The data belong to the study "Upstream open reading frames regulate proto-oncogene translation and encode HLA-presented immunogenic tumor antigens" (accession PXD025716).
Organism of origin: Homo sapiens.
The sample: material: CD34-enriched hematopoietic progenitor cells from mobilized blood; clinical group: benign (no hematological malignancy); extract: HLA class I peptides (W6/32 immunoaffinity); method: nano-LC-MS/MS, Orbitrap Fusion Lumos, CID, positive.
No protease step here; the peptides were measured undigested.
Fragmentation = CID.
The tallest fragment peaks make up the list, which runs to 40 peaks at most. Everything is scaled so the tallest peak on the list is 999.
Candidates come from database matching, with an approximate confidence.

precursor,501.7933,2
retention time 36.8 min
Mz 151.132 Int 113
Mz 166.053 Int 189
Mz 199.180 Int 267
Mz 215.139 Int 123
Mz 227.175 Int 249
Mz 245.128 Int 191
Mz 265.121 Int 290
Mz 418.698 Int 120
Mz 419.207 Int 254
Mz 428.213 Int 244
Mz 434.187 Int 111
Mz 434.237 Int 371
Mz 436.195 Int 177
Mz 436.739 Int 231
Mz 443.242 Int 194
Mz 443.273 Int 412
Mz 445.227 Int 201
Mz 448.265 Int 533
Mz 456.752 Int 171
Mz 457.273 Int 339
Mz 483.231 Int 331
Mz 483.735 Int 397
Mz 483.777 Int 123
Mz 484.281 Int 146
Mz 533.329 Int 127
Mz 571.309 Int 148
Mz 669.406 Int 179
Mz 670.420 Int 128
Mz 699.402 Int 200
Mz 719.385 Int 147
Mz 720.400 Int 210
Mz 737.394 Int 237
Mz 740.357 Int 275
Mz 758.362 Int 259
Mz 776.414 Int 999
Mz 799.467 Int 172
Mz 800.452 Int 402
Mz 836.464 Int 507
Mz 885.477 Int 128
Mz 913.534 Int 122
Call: LLDQTKTLA
Chance of being right: 98%
Modified residues: none
Molecular formula: C44H79N11O15
Calculated monoisotopic mass: 1001.5757 Da
Mass error: -3.7 ppm
Bonds covered: 6 of 8
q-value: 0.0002
From protein: Talin-1 (TLN1, Q9Y490)
Residues: 1761-1769
Taxon: Homo sapiens
Observed mass: 1001.572 Da
Order not fixed by the main ion series: D3-Q4
Peaks accounted for: 533.329 y5, 776.414 y7 +DQ, 227.175 b2 +LL, 571.309 b5 +DQT, 699.402 b6 +K, 800.452 b7 +T, 913.534 b8 +L, 457.273 b8++, 436.739 y8-NH3++, 448.265 b8-H2O++, 199.180 a2